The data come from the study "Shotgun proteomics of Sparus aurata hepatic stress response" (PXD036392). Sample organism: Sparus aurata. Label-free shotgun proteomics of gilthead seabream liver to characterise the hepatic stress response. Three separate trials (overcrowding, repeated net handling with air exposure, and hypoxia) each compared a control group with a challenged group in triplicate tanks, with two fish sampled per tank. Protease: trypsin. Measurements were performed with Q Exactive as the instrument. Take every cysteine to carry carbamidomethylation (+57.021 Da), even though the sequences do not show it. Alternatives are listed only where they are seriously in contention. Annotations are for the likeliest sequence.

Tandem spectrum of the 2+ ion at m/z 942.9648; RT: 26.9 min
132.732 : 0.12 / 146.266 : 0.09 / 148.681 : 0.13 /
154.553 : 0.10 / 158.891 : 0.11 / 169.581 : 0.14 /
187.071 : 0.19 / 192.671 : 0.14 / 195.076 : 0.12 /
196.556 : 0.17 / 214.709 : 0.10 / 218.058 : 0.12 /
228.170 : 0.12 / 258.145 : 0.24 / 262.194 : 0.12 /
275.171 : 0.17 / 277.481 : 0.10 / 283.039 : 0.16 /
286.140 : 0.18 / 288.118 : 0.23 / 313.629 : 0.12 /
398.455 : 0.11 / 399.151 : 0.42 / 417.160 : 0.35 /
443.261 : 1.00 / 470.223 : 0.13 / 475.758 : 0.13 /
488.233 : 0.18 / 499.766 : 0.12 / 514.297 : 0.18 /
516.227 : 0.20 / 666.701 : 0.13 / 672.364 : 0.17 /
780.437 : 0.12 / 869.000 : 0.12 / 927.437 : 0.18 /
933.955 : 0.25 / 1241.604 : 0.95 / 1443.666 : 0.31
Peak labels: y2 +QK (275.171) | y4 +PA (443.261) | y5 +A (514.297) | y7 +SA (672.364) | y12 (1241.604) | b3 +ETG (288.118) | b4 +E (417.160) | b5 +V (516.227) | y2-NH3 (258.145) | b4-H2O (399.151) | a5 (488.233) | prec-H2O++ (933.955) | int GE (187.071) | int VK (228.170) | int GEV (286.140) | int KPED (470.223)
First choice: ETGEVKPEDEVSAAPAQK [0.90]
Formula: C79H129N21O32
Monoisotopic mass: 1883.9113 Da
Mass error: +2.0 ppm
Matched intensity: 62%
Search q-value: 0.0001
Source protein: Coatomer subunit beta (COPB1, A0A671UWT9)
Position in protein: 496-513
Taxon: Sparus aurata
Measured neutral mass: 1883.915 Da